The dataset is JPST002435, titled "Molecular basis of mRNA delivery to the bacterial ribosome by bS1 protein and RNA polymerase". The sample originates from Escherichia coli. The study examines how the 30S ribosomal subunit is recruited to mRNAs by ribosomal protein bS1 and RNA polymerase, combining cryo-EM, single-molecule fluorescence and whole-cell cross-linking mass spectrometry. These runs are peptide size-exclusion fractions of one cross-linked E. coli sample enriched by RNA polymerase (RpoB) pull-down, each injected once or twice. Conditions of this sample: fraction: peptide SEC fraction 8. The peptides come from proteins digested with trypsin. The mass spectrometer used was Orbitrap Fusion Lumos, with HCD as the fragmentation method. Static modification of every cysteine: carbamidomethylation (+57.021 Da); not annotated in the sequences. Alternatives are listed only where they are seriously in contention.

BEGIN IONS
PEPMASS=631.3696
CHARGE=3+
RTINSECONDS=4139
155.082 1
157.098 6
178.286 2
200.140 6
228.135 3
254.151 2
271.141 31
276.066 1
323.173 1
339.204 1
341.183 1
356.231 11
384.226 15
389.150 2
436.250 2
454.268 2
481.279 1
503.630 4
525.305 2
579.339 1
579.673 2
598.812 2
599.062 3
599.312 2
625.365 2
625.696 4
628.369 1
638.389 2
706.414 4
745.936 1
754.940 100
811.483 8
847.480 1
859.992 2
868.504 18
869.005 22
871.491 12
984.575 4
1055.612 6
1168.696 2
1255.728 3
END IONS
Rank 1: GVNLPGVSIALPALAEKDK, 99%
Mods: none
Monoisotopic mass: 1891.0779 Da
Precursor mass error: +4.8 ppm
Matched intensity: 93%
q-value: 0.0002
Protein match: Pyruvate kinase I (pykF, P0AD62)
Position in protein: 157-175
Species: Escherichia coli
Order taken from the database: G1-V2, G6-V7, P12-K19
Peak assignments: 754.940 y15++, 271.141 b3, 869.005 y17++ M+1, 868.504 y17++, 384.226 b4, 871.491 y8, 356.231 a4, 811.483 y16++, 1055.612 y10, 157.098 b2, 200.140 internal NL-CO, 625.696 prec-NH3+++, 984.575 y9, 706.414 y14++, 1255.728 y12, 228.135 internal NL, 254.151 internal PGV, 525.305 internal PGVSIA, 625.365 prec-H2O+++, 1168.696 y11, 436.250 y8++, 859.992 y17-NH3++, 454.268 internal PGVSI, 579.673 y17+++ M+1, 628.369 y12++, 481.279 b5, 341.183 internal PGVS, 155.082 internal PG, 579.339 y17+++, 745.936 y15-H2O++